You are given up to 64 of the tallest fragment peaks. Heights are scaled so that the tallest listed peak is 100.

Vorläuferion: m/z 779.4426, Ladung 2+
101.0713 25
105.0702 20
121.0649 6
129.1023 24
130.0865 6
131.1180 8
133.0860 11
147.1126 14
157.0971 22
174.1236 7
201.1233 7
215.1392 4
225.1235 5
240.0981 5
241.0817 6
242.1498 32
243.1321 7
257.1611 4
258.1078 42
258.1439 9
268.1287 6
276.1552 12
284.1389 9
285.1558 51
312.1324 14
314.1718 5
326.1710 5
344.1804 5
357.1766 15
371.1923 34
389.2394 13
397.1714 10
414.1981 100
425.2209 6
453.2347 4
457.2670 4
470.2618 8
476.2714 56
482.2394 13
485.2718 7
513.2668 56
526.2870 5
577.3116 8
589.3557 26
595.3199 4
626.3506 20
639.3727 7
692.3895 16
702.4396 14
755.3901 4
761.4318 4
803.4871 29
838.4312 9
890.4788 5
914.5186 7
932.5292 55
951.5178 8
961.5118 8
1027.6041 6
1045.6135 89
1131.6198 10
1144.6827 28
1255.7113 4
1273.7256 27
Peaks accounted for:
mz,ion
147.1126,y1
276.1552,y2
389.2394,y3
476.2714,y4
589.3557,y5
702.4396,y6
803.4871,y7
932.5292,y8
1045.6135,y9
1144.6827,y10
1273.7256,y11
157.0971,b1
285.1558,b2
414.1981,b3
513.2668,b4
626.3506,b5
755.3901,b6
130.0865,y1-NH3
258.1439,y2-H2O
914.5186,y8-H2O
1027.6041,y9-H2O
1255.7113,y11-H2O
692.3895,y12-H2O++
268.1287,b2-NH3
397.1714,b3-NH3
838.4312,b7-H2O
951.5178,b8-H2O
129.1023,a1
257.1611,a2
485.2718,a4
201.1233,int. LS
215.1392,int. TL
225.1235,int. IE-H2O
240.0981,int. QE-H2O
243.1321,int. IE
258.1078,int. QE
326.1710,int. IET-H2O
344.1804,int. IET
357.1766,int. QEV
457.2670,int. IETL
470.2618,int. QEVI
101.0713,imm. Q
Sequence: [Carbamyl]-LQEVIETLLSLEK
Certainty: confident, 99%
Also possible: n/a
Formula: C69H120N16O24; Calculated monoisotopic mass: 1556.8661 Da; Error: +2.9 ppm; Explained intensity: 79%; Cleavages seen: 12 of 12; Protein's organism: Homo sapiens; Measured neutral mass: 1556.871 Da

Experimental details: Sample from Homo sapiens. Proteins were proteolysed with trypsin. The peptide ions were fragmented by HCD.